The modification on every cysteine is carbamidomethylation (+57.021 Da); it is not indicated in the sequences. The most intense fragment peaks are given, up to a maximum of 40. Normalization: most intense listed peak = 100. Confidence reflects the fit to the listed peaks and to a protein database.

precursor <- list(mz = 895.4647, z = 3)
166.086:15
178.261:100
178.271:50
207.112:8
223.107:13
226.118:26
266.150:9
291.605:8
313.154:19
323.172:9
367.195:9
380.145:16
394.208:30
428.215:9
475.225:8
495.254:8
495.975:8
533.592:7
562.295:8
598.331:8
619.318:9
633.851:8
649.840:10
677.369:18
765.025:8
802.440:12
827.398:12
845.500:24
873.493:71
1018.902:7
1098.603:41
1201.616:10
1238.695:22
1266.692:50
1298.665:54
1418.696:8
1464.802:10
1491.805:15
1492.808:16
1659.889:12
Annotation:
- y1, 166.086
- y2, 313.154
- y8, 827.398
- y14, 1418.696
- b7, 677.369
- b9, 873.493
- b11, 1098.603
- b12^2, 598.331
- b13, 1266.692
- b13^2, 633.851
- b15, 1491.805
- b17, 1659.889
- a9, 845.500
- a13, 1238.695
- int PPA, 266.150
- int PQP, 323.172
- int PAPT, 367.195
- int PQPA, 394.208
- int PSVGS, 428.215
- int PAPQPA, 562.295
- int PQPAPQ, 619.318
- b15 isotope, 1492.808
Top hit: RPPPASAPVPQPAPQPAPTPSVGSSFF, 90%
Mods: none | Formula: C124H186N32O35 | Error: -1.3 ppm | Share of listed intensity explained: 54% | Bond coverage: 10 of 26 | Peptide ends: one end was not made by the enzyme

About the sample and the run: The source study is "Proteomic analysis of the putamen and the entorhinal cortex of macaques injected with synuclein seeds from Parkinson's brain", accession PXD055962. Experimental condition: organism: Papio (baboon). Digestion protease: trypsin. Spectra were acquired by HCD fragmentation; the instrument was Orbitrap Fusion Lumos.